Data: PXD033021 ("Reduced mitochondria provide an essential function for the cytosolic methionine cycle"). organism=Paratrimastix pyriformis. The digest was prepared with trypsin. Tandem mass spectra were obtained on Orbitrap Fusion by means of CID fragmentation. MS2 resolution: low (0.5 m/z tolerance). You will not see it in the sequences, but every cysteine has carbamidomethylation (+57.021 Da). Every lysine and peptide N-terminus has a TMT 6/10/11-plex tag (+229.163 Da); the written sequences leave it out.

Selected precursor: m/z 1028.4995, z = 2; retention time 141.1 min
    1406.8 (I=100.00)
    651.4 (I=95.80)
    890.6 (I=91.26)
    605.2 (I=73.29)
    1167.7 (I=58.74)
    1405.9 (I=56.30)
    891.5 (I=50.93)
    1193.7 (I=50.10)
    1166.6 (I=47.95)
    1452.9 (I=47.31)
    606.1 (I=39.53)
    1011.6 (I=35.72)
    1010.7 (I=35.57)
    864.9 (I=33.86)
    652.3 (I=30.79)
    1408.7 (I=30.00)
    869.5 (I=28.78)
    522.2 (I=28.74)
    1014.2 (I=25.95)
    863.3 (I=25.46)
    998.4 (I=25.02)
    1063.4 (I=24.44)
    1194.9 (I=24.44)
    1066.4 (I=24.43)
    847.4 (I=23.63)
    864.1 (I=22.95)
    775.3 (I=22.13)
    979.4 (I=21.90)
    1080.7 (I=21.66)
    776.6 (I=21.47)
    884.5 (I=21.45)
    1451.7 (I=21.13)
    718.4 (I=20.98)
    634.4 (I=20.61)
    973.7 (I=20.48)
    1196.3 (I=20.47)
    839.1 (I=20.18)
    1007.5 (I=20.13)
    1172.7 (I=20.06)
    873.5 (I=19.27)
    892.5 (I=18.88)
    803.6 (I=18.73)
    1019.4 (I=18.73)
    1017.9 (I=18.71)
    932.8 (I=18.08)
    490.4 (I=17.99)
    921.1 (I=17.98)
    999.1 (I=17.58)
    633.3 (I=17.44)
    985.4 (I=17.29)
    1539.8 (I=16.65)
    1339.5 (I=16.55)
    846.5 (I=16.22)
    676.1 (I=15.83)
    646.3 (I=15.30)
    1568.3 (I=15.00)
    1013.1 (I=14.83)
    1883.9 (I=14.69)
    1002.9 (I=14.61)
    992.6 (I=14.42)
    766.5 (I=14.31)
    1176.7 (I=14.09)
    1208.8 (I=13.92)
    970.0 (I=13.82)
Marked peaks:
| m/z | ion |
|---|---|
| 651.4 | y5 |
| 890.6 | b6 |
| 605.2 | b3 |
| 1405.9 | b11 |
| 891.5 | b6 M+1 |
| 1193.7 | b9 |
| 1166.6 | y10 |
| 652.3 | y5 M+1 |
| 522.2 | y4 |
| 863.3 | y7 |
| 1194.9 | b9 M+1 |
| 775.3 | b5 |
| 1451.7 | y13 |
| 718.4 | b4 |
| 634.4 | y5-NH3 |
| 973.7 | b7-H2O |
| 1019.4 | parent-H2O++ |
| 490.4 | b2 |
| 846.5 | y7-NH3 |
| 766.5 | y6 |
What it could be:
1) FLDLGDTAMPN[Deamidated]EFAER (prob. 0.99)
Modifications: deamidation on N11
Formula: C88[13C]4H139N20[15N]O30S
Monoisotopic mass: 2054.9822 Da
Precursor error: +1.1 ppm
Cleavages seen: 9 of 15
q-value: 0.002
Source protein: Ubiquitinconjugating enzyme subfamily protein (PAPYR_6789, A0ABQ8UK41)
Protein positions: 976-991
Taxon: Paratrimastix pyriformis
Measured neutral mass: 2054.984 Da
Order not fixed by the main ion series: F1-L2, T7-M9, F13-R16